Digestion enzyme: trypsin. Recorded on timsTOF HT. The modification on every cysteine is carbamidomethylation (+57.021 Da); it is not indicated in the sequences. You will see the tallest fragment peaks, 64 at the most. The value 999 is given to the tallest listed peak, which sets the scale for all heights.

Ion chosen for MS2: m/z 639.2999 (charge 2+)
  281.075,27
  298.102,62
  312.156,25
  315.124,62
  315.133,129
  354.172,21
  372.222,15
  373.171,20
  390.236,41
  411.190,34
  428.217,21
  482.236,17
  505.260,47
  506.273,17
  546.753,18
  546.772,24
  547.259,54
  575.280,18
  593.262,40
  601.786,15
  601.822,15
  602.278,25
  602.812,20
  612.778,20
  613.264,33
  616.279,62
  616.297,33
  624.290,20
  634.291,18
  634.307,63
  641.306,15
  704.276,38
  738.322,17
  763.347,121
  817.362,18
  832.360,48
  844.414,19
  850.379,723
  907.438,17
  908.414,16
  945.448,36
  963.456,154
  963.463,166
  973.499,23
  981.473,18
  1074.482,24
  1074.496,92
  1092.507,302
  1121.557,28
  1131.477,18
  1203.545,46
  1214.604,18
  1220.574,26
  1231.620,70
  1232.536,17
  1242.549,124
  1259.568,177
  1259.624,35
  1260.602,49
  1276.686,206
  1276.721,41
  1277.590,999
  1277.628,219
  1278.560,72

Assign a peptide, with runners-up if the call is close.
GQEISEEDKDK
P(correct): 99%
Close rivals: none found

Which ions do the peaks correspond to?
390.236: y3 +KDK, 505.260: y4 +D, 634.307: y5 +E, 763.347: y6 +E, 850.379: y7 +S, 963.463: y8 +I, 482.236: y8++, 1092.507: y9 +E, 546.753: y9++, 1220.574: y10 +Q, 315.133: b3 +GQE, 428.217: b4 +I, 1131.477: b10, 372.222: y3-H2O, 616.297: y5-H2O, 373.171: y6-H2O++, 832.360: y7-H2O, 945.448: y8-H2O, 1074.496: y9-H2O, 1203.545: y10-NH3, 601.786: y10-H2O++, 602.278: y10-NH3++, 298.102: b3-NH3, 411.190: b4-NH3, 1277.590: prec

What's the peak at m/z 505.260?
m/z: 505.260 | Ion: y4 | Description: the last 4 residues (DKDK), charge 1+